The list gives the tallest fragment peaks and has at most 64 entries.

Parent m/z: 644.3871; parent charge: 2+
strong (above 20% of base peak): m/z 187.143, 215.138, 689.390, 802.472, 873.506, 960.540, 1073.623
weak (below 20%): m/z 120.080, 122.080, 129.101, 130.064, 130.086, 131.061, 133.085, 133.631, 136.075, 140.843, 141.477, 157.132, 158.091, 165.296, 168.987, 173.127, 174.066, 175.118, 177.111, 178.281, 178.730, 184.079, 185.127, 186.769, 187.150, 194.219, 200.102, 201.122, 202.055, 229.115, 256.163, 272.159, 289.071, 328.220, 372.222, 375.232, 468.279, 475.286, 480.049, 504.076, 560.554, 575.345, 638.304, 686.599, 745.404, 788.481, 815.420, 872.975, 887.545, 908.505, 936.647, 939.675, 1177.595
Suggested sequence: TLLSAINSISLR
Probability: 0.99
Mods: none; Formula: C56H102N16O18; Calculated mass: 1286.7558 Da; Explained intensity: 78%; Backbone bonds with an ion: 8 of 11; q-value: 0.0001; Observed mass: 1286.760 Da; Residues whose order the peaks leave open: T1-L2, S8-I9, S10-L11
Matched peaks: 157.132 = internal-AI-CO; 158.091 = y1-NH3; 173.127 = internal-LS-CO; 175.118 = y1; 185.127 = internal-AI; 187.143 = a2; 201.122 = internal-LS; 215.138 = b2; 272.159 = internal-LSA; 328.220 = b3; 375.232 = y3; 468.279 = b5-H2O; 575.345 = y5; 689.390 = y6; 802.472 = y7; 873.506 = y8; 960.540 = y9; 1073.623 = y10

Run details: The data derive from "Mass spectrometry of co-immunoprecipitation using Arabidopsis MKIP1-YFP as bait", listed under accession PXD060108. The sample under study is from Arabidopsis thaliana. Conditions of this sample: strain: Col-0; extract: anti-YFP co-immunoprecipitate. Digestion: trypsin. Mass spectrometer used: Q Exactive. Fragments with a clear isotope pattern were recalculated as singly charged ions.